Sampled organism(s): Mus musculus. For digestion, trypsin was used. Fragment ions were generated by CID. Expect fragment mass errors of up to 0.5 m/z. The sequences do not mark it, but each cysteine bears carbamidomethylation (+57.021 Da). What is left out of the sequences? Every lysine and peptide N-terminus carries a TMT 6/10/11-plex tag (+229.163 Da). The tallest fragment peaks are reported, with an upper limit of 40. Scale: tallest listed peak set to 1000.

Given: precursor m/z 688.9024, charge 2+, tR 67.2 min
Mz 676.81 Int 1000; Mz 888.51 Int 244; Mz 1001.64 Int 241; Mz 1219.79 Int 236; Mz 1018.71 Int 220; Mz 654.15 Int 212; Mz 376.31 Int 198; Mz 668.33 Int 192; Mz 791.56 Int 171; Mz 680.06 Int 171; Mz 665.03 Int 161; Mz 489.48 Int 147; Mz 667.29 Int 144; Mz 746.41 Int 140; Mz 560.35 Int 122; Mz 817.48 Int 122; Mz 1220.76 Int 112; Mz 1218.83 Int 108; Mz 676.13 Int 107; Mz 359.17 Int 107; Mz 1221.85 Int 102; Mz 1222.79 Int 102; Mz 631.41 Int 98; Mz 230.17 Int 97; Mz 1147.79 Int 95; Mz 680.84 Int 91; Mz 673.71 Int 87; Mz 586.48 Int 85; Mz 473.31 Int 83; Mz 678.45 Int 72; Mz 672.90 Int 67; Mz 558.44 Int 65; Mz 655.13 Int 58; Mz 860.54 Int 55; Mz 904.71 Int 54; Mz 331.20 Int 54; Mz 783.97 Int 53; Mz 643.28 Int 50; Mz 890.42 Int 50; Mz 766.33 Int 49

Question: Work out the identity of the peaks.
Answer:
376.31,y1
489.48,y2
560.35,y3
631.41,y4
791.56,y5
904.71,y6
1018.71,y8
359.17,b1
473.31,b3
586.48,b4
746.41,b5
817.48,b6
888.51,b7
1001.64,b8
331.20,a1
558.44,a4
860.54,a7
680.06,parent-H2O 2+

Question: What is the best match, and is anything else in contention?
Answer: EGGLCAALK
Estimated confidence: 0.99

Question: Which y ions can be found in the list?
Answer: y1, y2, y3, y4, y5, y6 and y8.

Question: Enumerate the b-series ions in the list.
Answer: b1, b3, b4, b5, b6, b7 and b8.

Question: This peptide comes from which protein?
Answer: MLV-related proviral Env polyprotein (P10404), residues 522 to 530 (not unique: other genes encoding it, 16).

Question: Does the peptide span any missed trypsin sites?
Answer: None.